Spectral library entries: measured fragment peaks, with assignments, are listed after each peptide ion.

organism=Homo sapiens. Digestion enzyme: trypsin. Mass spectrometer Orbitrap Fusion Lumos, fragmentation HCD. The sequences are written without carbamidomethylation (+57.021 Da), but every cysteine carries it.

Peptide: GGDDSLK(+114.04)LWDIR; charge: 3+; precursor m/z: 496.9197
```text
mz 129.102 intens 130
mz 136.075 intens 123
mz 141.102 intens 104
mz 159.091 intens 233 (imm W)
mz 175.119 intens 149 (y1)
mz 178.213 intens 470
mz 211.249 intens 60
mz 230.077 intens 97 (b3)
mz 286.645 intens 115 (y4-NH3^2+)
mz 288.203 intens 999 (y2)
mz 303.228 intens 87
mz 356.229 intens 148 (int. LK(+114.04))
mz 403.230 intens 412 (y3)
mz 405.245 intens 77
mz 479.323 intens 175
mz 545.214 intens 90
mz 589.312 intens 562 (y4)
mz 602.067 intens 83
mz 702.393 intens 535 (y5)
mz 748.441 intens 98
mz 787.359 intens 242 (b7)
mz 850.015 intens 74
```
Match confidence: 99%

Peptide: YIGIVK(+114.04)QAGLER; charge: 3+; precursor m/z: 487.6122
```text
mz 129.102 intens 131
mz 136.075 intens 872 (imm Y)
mz 143.117 intens 226 (int. IG-CO)
mz 171.112 intens 113 (int. IG)
mz 175.118 intens 138 (y1)
mz 178.203 intens 90
mz 178.222 intens 474
mz 191.117 intens 143
mz 199.180 intens 910
mz 219.112 intens 114
mz 227.175 intens 228
mz 232.140 intens 462
mz 249.159 intens 999 (a2)
mz 271.140 intens 223
mz 277.154 intens 108 (b2)
mz 334.176 intens 94 (b3)
mz 347.167 intens 191
mz 354.181 intens 80
mz 371.203 intens 168 (int. K(+114.04)Q)
mz 458.255 intens 126 (y7^2+)
mz 474.268 intens 381 (y4)
mz 476.211 intens 320
mz 507.790 intens 221 (y8^2+)
mz 508.763 intens 117
mz 518.268 intens 92
mz 535.822 intens 83
mz 544.276 intens 106
mz 545.304 intens 436 (y5)
mz 560.792 intens 126
mz 589.296 intens 570
mz 617.815 intens 188
mz 656.341 intens 99 (y6-NH3)
mz 673.363 intens 596 (y6)
mz 699.348 intens 95
mz 700.340 intens 122
mz 717.353 intens 522
mz 915.501 intens 484 (y7)
mz 1014.569 intens 188 (y8)
mz 1016.515 intens 306
mz 1087.548 intens 100
```
Match confidence: 99%

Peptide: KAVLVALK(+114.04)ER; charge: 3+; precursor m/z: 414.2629
```text
mz 112.517 intens 69
mz 120.080 intens 125
mz 129.102 intens 290
mz 136.075 intens 255
mz 147.354 intens 81
mz 147.959 intens 167
mz 147.969 intens 95
mz 175.119 intens 323 (y1)
mz 178.209 intens 608
mz 178.228 intens 177
mz 195.076 intens 109
mz 225.263 intens 94
mz 225.880 intens 96
mz 235.106 intens 99
mz 243.137 intens 124
mz 304.162 intens 130 (y2)
mz 308.821 intens 106
mz 322.673 intens 107
mz 326.965 intens 234
mz 344.976 intens 999
mz 396.214 intens 120
mz 412.290 intens 254 (b4)
mz 546.300 intens 383 (y3)
mz 659.385 intens 232 (y4)
mz 730.415 intens 154 (y5)
mz 1207.209 intens 131
```
Match confidence: 99%